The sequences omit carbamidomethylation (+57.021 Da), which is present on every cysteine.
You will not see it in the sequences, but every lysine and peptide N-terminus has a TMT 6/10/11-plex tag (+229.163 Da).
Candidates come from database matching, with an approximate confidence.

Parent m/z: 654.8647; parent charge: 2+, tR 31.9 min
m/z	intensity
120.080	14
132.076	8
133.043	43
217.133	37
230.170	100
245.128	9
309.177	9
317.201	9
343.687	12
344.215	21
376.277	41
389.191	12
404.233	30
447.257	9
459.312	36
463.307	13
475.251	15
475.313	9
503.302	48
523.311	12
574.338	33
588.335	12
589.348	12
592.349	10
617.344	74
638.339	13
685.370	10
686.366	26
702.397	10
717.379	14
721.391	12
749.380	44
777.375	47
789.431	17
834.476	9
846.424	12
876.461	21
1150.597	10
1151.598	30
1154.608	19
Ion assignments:
y1 +K	376.277
y2 +S	463.307
y3 +E	592.349
y4 +E	721.391
y5 +L	834.476
b1 +N	344.215
b2 +M	475.251
b3 +L	588.335
b4 +E	717.379
b5 +E	846.424
y3-18	574.338
a2	447.257
cleaved tag	230.170
Best match: NMLEESK
Match probability: 99%
Calculated mass: 1307.7161 Da
Precursor mass error: -0.9 ppm
Cleavages seen: 6 of 6
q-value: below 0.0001
Observed mass: 1307.715 Da

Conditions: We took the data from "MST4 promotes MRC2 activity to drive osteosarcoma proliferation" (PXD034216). The sample is from Homo sapiens. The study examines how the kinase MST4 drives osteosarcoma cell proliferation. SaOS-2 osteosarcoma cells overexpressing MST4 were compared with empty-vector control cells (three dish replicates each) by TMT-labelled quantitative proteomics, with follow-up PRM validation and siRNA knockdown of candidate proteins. Recorded for this sample: strain: SaOS-2; material: osteosarcoma cells; tmt mix: MST4 overexpression and empty vector control, three replicates each. Proteins were cut into peptides with trypsin. MS/MS on Orbitrap Fusion, fragmentation by HCD.